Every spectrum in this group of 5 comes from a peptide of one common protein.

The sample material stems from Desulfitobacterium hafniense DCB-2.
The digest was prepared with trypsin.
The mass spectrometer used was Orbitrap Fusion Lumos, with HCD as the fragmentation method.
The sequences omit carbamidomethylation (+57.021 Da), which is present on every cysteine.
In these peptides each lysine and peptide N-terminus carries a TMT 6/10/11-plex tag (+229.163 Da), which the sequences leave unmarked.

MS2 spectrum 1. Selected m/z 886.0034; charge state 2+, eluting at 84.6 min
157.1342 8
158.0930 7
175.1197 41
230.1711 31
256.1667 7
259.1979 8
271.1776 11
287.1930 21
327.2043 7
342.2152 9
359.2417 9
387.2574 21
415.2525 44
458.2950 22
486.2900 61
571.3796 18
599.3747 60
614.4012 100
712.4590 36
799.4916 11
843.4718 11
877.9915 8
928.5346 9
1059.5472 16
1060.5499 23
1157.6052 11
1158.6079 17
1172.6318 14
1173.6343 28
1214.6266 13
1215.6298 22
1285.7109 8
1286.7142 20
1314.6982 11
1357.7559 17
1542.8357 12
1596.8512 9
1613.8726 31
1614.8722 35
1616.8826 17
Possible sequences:
  GQAIISENDGVVAIR (firm, 99%)
Labelled peaks: y_1-NH3+ (158.0930), y_1+ (175.1197), intact tag (230.1711), GVV internal (256.1667), a_1+ (259.1979), y_2-NH3+ (271.1776), b_1+ (287.1930), GVVA internal (327.2043), y_3-NH3+ (342.2152), y_3+ (359.2417), a_2+ (387.2574), b_2+ (415.2525), a_3+ (458.2950), b_3+ (486.2900), a_4+ (571.3796), b_4+ (599.3747), y_6+ (614.4012), b_5+ (712.4590), b_6+ (799.4916), y_8+ (843.4718), b_7+ (928.5346), y_10+ (1059.5472), b_9+ (1157.6052), y_11+ (1172.6318), b_10+ (1214.6266), y_12+ (1285.7109)

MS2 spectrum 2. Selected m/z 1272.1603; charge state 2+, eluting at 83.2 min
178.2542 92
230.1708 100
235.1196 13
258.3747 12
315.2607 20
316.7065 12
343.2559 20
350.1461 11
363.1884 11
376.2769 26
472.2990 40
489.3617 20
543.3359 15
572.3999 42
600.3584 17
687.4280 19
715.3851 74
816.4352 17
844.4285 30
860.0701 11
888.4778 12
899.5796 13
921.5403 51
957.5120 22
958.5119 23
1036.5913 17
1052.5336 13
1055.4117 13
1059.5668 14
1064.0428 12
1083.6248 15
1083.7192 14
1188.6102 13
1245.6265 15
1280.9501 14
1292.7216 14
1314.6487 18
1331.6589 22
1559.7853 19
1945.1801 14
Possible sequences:
  IEAGDELTEGSINPHDM[Oxidation]LK (firm, 99%)
Labelled peaks: intact tag (230.1708), a_1+ (315.2607), b_1+ (343.2559), PHD internal (350.1461), y_1+ (376.2769), b_2+ (472.2990), y_2+ (489.3617), b_3+ (543.3359), y_3-CH4SO+ (572.3999), b_4+ (600.3584), y_4-CH4SO+ (687.4280), b_5+ (715.3851), a_6+ (816.4352), b_6+ (844.4285), y_5+ (888.4778), y_6-CH4SO+ (921.5403), b_7+ (957.5120), b_7+ 13C (958.5119), y_10-CH4SO+ (1292.7216), b_11+ (1331.6589)

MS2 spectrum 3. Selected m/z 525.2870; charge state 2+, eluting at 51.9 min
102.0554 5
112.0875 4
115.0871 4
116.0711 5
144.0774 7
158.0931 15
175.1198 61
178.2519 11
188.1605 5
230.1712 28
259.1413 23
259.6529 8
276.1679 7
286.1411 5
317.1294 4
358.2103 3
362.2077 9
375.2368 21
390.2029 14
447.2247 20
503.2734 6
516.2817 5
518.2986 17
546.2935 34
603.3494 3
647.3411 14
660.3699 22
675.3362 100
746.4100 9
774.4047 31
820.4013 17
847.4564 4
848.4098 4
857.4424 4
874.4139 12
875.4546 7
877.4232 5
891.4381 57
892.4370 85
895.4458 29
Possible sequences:
  CGVEVTR (firm, 99%)
Labelled peaks: imm E (102.0554), imm R-NH3 (112.0875), y_1-NH3+ (158.0931), y_1+ (175.1198), intact tag (230.1712), y_2-NH3+ (259.1413), y_2+ (276.1679), GVE internal (286.1411), y_3-NH3+ (358.2103), a_1+ (362.2077), y_3+ (375.2368), b_1+ (390.2029), b_2+ (447.2247), p-H2O++ (516.2817), a_3+ (518.2986), b_3+ (546.2935), y_5+ (603.3494), a_4+ (647.3411), y_6+ (660.3699), b_4+ (675.3362), a_5+ (746.4100), b_5+ (774.4047), a_6+ (847.4564), b_6-H2O+ (857.4424), b_6+ (875.4546)

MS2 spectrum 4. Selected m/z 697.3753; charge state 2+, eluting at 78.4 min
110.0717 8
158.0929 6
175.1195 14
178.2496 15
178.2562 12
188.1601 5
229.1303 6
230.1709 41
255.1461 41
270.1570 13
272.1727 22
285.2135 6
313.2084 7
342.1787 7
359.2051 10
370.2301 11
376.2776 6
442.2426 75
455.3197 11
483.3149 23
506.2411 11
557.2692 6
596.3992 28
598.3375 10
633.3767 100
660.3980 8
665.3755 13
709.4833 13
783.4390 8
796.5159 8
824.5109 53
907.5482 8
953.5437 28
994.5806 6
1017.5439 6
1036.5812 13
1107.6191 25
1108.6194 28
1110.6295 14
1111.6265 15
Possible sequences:
  M[Oxidation]GLLLDM[Oxidation]SPR (firm, 99%)
Labelled peaks: y_1-NH3+ (158.0929), y_1+ (175.1195), intact tag (230.1709), y_2-NH3+ (255.1461), y_2+ (272.1727), y_3-NH3+ (342.1787), y_3+ (359.2051), b_2-CH4SO+ (370.2301), y_4-CH4SO+ (442.2426), b_3-CH4SO+ (483.3149), y_4+ (506.2411), y_5-CH4SO+ (557.2692), b_4-CH4SO+ (596.3992), b_4+ (660.3980), p-CH4SO++ (665.3755), b_5-CH4SO+ (709.4833), y_7-CH4SO+ (783.4390), b_6-CH4SO+ (824.5109), y_9-CH4SO+ (953.5437), y_9+ (1017.5439)

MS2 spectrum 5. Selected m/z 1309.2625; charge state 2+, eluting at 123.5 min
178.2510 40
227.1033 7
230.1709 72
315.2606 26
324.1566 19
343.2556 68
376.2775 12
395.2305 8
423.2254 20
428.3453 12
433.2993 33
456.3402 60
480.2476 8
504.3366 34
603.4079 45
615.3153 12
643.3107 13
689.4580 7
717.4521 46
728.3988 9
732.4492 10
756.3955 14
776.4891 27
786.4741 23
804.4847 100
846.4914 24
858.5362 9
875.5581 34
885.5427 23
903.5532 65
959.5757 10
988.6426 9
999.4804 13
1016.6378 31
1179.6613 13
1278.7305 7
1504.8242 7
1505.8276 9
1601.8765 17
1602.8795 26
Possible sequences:
  LIFNSVIPPEVGYINEVAGK (firm, 99%)
Labelled peaks: PE internal (227.1033), intact tag (230.1709), a_1+ (315.2606), PPE internal (324.1566), b_1+ (343.2556), y_1+ (376.2775), PPEV internal (423.2254), a_2+ (428.3453), y_2+ (433.2993), b_2+ (456.3402), PPEVG internal (480.2476), y_3+ (504.3366), b_3+ (603.4079), PPEVGY internal (643.3107), a_4+ (689.4580), b_4+ (717.4521), y_5+ (732.4492), a_5+ (776.4891), b_5-H2O+ (786.4741), b_5+ (804.4847), y_6+ (846.4914), a_6+ (875.5581), b_6-H2O+ (885.5427), b_6+ (903.5532), y_7+ (959.5757), a_7+ (988.6426), b_7+ (1016.6378), y_9+ (1179.6613), y_10+ (1278.7305), y_12+ (1504.8242), y_12+ 13C (1505.8276), y_13+ (1601.8765), y_13+ 13C (1602.8795)

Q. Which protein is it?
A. DNA-directed RNA polymerase subunit beta' (rpoC, Q250N9).

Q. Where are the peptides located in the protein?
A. CGVEVTR (84-90), MGLLLDMSPR (120-129), LIFNSVIPPEVGYINEVAGK (560-579), GQAIISENDGVVAIR (928-942), IEAGDELTEGSINPHDMLK (978-996).

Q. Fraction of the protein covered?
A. The coverage comes to 71 of 1161 residues, or 6%.